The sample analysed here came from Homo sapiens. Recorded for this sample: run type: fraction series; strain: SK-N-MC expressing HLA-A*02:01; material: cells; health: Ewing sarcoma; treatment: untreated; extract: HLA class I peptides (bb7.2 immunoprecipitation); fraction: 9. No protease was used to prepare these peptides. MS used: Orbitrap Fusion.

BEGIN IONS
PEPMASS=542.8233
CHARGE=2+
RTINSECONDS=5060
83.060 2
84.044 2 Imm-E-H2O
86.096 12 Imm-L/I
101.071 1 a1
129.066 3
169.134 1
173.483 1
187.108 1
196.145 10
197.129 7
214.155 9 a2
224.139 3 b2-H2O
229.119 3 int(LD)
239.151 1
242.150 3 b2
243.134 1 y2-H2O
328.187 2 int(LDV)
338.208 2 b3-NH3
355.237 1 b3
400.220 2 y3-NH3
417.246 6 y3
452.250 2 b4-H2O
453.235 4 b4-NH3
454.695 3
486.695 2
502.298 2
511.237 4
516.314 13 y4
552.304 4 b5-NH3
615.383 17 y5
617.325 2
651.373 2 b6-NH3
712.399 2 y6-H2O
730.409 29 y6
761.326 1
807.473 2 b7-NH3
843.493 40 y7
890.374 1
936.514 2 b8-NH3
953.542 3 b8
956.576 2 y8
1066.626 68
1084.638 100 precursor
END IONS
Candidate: QILDVVREL 99%
Mods: none; Calculated mass: 1083.6288 Da; Precursor mass error: +3.0 ppm; Explained intensity: 71%; Bond coverage: 7 of 8; Source protein: Protein zyg-11 homolog B (ZYG11B, Q9C0D3); Location: 228-236